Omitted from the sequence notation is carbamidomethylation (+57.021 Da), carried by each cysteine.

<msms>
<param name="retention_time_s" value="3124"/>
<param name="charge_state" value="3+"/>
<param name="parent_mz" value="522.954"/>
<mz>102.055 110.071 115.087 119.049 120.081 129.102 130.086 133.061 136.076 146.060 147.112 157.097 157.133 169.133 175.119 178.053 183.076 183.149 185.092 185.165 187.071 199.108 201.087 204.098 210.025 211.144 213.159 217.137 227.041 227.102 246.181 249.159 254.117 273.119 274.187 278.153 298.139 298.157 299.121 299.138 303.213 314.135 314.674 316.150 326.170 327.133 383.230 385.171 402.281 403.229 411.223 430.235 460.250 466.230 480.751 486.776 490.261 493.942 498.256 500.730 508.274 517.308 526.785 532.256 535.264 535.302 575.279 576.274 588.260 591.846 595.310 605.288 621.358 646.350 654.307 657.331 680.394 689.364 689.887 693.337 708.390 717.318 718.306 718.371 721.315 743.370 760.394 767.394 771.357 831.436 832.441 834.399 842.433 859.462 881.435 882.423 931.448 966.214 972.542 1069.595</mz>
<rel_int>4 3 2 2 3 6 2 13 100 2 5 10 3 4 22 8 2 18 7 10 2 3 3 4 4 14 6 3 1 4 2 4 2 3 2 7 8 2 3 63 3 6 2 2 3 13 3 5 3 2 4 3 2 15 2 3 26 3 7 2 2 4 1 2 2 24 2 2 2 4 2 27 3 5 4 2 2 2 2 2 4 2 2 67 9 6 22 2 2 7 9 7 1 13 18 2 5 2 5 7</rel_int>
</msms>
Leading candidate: SPEALPLVNEDVKR, probability 99%
PTMs: none
Theoretical neutral mass: 1565.8413 Da
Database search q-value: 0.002
Peak assignments: E immonium = 102.055, a2 = 157.097, y1 = 175.119, b2 = 185.092, internal PEA = 298.139, y2 = 303.213, b3 = 314.135, y5-H2O^2 = 314.674, b4 = 385.171, y3 = 402.281, internal PEAL = 411.223, y7^2 = 430.235, y8^2 = 486.776, y13^3 = 493.942, b5 = 498.256, internal PEALP = 508.274, y4 = 517.308, y9-NH3^2 = 526.785, y9^2 = 535.302, y10^2 = 591.846, b6 = 595.310, internal PEALPL = 621.358, y5 = 646.350, a7 = 680.394, b7 = 708.390, y6-NH3 = 743.370, y6 = 760.394, y7-NH3 = 842.433, y7 = 859.462, y8 = 972.542, y9 = 1069.595

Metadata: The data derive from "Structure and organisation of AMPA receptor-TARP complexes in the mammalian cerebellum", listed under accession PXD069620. Organism(s): Sus scrofa domesticus. Experimental condition: material: cerebellar synaptosome AMPA receptor complexes; treatment: GluA4 nanobody (Nb74) pull-down. The sample was digested using trypsin. The instrument was Q Exactive Plus, and the fragmentation method was HCD.